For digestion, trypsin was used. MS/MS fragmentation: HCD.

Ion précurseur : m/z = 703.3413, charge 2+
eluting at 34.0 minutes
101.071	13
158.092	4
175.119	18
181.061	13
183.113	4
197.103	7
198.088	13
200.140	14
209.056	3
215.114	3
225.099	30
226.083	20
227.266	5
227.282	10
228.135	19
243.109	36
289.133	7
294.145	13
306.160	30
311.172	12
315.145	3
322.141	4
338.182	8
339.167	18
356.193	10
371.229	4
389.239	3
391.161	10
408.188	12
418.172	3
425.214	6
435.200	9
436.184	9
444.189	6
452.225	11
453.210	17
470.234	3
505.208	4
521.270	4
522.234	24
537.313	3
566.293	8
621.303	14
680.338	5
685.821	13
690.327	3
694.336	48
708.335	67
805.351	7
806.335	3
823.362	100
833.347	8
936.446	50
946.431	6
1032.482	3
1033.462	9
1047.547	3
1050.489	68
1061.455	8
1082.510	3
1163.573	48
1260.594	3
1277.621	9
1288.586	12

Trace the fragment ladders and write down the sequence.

The precursor ion (m/z 703.3413, charge 2+) has a neutral mass of 1404.668 Da.

y series | from C-terminus | start H2O + H+ (19.018):
y1 175.119: +156.101 = R
y2 306.160: +131.041 = M
y3 435.200: +129.040 = E
y4 522.234: +87.034 = S
y5 621.303: +99.069 = V
y6 708.335: +87.032 = S
y7 823.362: +115.027 = D
y8 936.446: +113.084 = L/I
y9 1050.489: +114.043 = N
y10 1163.573: +113.084 = L/I
y11 1277.621: +114.048 = N
From the end of the y ladder to the whole peptide (MH+): 128.05 = Q

b-ion ladder, read starting at the N-terminus, from a single proton (1.007):
b2 243.109: +242.102 = a gap that may be N + Q (this step gives no order)
b3 356.193: +113.084 = L/I
b4 470.234: +114.041 = N

Spectrum assigned to QNLNIDSVSEMR (calc. 1404.667 Da). The steps do not tell L from I, so the letters chosen there are not shown by the ladders.

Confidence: 99%
Annotation: 823.362 (y7); 1050.489 (y9); 708.335 (y6); 936.446 (y8); 694.336 (prec-H2O(2+)); 1163.573 (y10); 243.109 (b2); 225.099 (b2-H2O); 306.160 (y2); 522.234 (y4); 226.083 (b2-NH3); 228.135 (int. NL); 339.167 (b3-NH3); 175.119 (y1); 453.210 (b4-NH3); 621.303 (y5); 200.140 (int. NL-CO); 101.071 (a1); 452.225 (b4-H2O); 356.193 (b3); 1277.621 (y11); 1033.462 (y9-NH3); 435.200 (y3); 566.293 (b5-NH3); 338.182 (b3-H2O); 805.351 (y7-H2O); 289.133 (y2-NH3); 680.338 (b6-H2O); 505.208 (y4-NH3); 158.092 (y1-NH3); 690.327 (y6-H2O); 1082.510 (b10-H2O); 806.335 (y7-NH3); 1032.482 (y9-H2O); 1260.594 (y11-NH3); 470.234 (b4); 418.172 (y3-NH3); 215.114 (a2)